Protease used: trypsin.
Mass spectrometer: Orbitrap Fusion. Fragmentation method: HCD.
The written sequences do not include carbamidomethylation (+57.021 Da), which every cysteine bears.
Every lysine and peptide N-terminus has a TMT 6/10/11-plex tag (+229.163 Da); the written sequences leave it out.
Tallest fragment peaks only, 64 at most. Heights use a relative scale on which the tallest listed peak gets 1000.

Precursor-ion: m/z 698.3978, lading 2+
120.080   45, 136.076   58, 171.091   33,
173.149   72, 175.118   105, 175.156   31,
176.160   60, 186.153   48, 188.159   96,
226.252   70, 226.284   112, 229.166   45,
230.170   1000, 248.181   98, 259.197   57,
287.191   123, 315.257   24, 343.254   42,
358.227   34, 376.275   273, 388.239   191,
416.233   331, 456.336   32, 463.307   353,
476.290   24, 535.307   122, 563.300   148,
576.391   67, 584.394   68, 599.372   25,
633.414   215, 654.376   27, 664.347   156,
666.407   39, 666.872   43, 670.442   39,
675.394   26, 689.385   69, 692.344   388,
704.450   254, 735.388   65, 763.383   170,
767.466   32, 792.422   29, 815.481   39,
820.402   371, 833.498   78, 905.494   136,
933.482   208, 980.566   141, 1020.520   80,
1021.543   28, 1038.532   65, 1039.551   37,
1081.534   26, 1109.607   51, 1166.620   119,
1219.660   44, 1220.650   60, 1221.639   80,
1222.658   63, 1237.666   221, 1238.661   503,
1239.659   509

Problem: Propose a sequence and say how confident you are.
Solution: GEFEAGISK (prob. 0.99)

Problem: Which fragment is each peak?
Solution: 230.17 [whole tag] | 692.34 [b4] | 820.40 [b6] | 463.31 [y2] | 416.23 [b2] | 376.28 [y1] | 704.45 [y5] | 633.41 [y4] | 933.48 [b7] | 388.24 [a2] | 763.38 [b5] | 664.35 [a4] | 563.30 [b3] | 980.57 [y7] | 905.49 [a7] | 287.19 [b1] | 535.31 [a3] | 1020.52 [b8] | 833.50 [y6] | 689.39 [parent-H2O^2] | 576.39 [y3] | 735.39 [a5] | 259.20 [a1] | 1109.61 [y8] | 120.08 [imm F] | 815.48 [y6-H2O]

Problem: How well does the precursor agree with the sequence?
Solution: The deviation from the calculated m/z of 698.3978 is -0.1 ppm.

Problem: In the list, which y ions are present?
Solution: y1, y2, y3, y4, y5, y6, y7 and y8.

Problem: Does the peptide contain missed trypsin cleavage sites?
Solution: The peptide contains none.